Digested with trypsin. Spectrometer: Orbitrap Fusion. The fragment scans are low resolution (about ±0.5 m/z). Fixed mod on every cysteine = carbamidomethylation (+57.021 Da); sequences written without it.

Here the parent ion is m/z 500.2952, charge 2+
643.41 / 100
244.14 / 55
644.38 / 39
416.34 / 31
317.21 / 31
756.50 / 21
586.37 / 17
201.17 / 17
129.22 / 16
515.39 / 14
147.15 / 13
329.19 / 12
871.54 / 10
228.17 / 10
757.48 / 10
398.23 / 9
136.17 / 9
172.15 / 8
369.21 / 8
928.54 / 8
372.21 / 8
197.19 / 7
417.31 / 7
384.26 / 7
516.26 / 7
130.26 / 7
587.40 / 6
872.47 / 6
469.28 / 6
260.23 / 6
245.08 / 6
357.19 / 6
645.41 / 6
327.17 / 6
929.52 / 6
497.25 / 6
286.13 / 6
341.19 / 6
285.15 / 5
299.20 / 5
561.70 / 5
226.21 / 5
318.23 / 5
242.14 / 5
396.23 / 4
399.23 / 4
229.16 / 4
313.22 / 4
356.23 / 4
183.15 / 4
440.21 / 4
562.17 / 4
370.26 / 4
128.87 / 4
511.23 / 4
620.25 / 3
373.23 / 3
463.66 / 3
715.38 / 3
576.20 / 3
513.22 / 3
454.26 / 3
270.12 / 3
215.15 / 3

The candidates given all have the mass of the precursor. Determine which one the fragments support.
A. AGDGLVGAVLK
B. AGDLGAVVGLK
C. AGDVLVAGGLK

B
Match counts for b and y ions: 9 for A, 13 for B and 9 for C.

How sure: high
Annotated peaks:
643.41  y7
244.14  b3
644.38  y7 13C
416.34  y4
317.21  y3
756.50  y8
586.37  y6
129.22  b2
515.39  y5
147.15  y1
329.19  a4
871.54  y9
757.48  y8 13C
398.23  y4-H2O
928.54  y10
417.31  y4 13C
587.40  y6 13C
872.47  y9 13C
260.23  y2
357.19  b4
929.52  y10 13C
299.20  y3-H2O
226.21  b3-H2O
396.23  b5-H2O